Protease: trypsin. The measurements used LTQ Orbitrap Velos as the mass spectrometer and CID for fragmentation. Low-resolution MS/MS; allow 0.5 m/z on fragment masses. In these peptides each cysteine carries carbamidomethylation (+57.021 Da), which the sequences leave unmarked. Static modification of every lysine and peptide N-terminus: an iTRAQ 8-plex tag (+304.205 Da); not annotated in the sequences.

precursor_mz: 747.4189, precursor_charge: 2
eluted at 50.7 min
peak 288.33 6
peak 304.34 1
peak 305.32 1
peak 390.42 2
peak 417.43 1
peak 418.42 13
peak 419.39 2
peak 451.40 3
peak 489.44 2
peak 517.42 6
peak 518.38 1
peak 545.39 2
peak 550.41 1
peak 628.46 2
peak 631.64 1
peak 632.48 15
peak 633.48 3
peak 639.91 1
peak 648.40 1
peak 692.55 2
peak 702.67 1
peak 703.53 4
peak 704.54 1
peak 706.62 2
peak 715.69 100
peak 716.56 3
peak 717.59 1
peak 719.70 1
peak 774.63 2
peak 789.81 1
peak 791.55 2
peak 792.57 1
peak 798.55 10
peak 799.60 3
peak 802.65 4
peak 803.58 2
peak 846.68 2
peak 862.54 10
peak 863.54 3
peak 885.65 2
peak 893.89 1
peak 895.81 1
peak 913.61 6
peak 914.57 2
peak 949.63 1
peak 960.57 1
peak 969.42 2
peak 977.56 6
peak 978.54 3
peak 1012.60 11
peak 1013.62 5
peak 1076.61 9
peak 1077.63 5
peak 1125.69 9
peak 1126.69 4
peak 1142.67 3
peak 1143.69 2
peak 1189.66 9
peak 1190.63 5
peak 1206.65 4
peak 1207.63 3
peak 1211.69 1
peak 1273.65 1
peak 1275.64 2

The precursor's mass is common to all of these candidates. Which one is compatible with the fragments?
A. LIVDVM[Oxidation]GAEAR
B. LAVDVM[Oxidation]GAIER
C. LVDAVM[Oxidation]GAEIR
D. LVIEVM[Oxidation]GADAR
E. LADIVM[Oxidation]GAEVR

Candidate C.

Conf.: very strong
Assigned peaks: b3 at 632.48; b1 at 418.42; y8 at 862.54; b9-NH3 at 1189.66; y10 at 1076.61; y9 at 977.56; y2 at 288.33; b2 at 517.42; b8 at 1077.63; b9-NH3 13C at 1190.63; b4 at 703.53; b5 at 802.65; b9 at 1206.65; y9 13C at 978.54; y8 13C at 863.54; b3 13C at 633.48; b9 13C at 1207.63; a5 at 774.63; y5 at 545.39; b1 13C at 419.39; b5 13C at 803.58; b4 13C at 704.54; b6 at 949.63; b2 13C at 518.38